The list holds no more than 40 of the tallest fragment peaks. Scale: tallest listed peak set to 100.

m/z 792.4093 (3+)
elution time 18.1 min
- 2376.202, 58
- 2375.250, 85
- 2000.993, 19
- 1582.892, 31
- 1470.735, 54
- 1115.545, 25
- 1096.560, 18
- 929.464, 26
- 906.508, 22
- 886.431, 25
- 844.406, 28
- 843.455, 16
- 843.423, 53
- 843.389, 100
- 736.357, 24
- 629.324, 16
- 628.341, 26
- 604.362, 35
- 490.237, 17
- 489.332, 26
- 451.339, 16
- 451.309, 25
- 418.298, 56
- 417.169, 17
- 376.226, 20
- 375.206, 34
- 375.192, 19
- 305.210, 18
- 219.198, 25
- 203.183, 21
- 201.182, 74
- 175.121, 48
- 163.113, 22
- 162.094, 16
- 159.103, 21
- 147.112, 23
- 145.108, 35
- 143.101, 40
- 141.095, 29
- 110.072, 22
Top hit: (+304.21)-LAN(+0.98)SVDVGSLRDPQQDAER (likely, 75%)
Precursor neutral mass: 2374.206 Da
Marked peaks:
| m/z | ion |
|---|---|
| 175.12 | y1 |
| 305.21 | whole tag |
| 375.19 | y3 |
| 418.30 | b1 |
| 489.33 | b2 |
| 604.36 | b3 |
| 843.39 | y7 |
| 886.43 | y16(2+) |
| 1470.74 | y13 |
| 2000.99 | b16 |

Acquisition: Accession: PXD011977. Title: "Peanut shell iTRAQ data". organism=Arachis hypogaea. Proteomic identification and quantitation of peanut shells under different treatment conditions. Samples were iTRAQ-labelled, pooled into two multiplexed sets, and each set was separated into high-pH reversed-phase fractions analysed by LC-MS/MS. Sample conditions: run type: fraction series; material: shell; extract: high-pH reversed-phase peptide fraction; itraq channels: mixed treatment conditions. The protease used was trypsin. Instrument: TripleTOF 5600.